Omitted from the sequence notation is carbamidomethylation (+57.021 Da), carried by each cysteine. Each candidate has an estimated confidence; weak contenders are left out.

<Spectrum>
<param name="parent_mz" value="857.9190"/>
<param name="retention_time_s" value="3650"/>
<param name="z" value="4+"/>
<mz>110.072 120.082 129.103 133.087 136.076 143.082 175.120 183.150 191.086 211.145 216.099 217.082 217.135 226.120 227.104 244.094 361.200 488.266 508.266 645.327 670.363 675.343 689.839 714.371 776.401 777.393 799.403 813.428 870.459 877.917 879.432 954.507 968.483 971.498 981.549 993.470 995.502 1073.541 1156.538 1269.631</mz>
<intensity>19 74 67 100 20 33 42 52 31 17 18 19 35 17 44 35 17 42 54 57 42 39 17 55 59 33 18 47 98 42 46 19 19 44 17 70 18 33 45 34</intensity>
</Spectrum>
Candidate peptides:
#1 SMLRPEVGTTSQDSALLDQELYNSFHFWR isolated at M+1 (90%)
PTMs: none
Matched intensity: 59%
Source protein: Serine/threonine-protein phosphatase 4 regulatory subunit 1 (PPP4R1, Q8TF05)
Position in protein: 432-460
Taxon: Homo sapiens
Residues whose order the peaks leave open: S1-R4, P5-E6, T10-L16, L17-E20, S24-F25
Marked peaks:
Imm-H	110.072
Imm-F	120.082
Imm-Y	136.076
y1+	175.120
a2+	191.086
internal-SQ	216.099
internal-PE	227.104
internal-QD	244.094
y2+	361.200
b4+	488.266
y3+	508.266
y4+	645.327
b6+	714.371
b7+	813.428
b8+	870.459
y13++	877.917
y6+	879.432
b9+	971.498
y7+	993.470
y8+	1156.538
y9+	1269.631

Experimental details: The specimen is from Homo sapiens. The digesting enzyme was trypsin. The fragmentation method was HCD.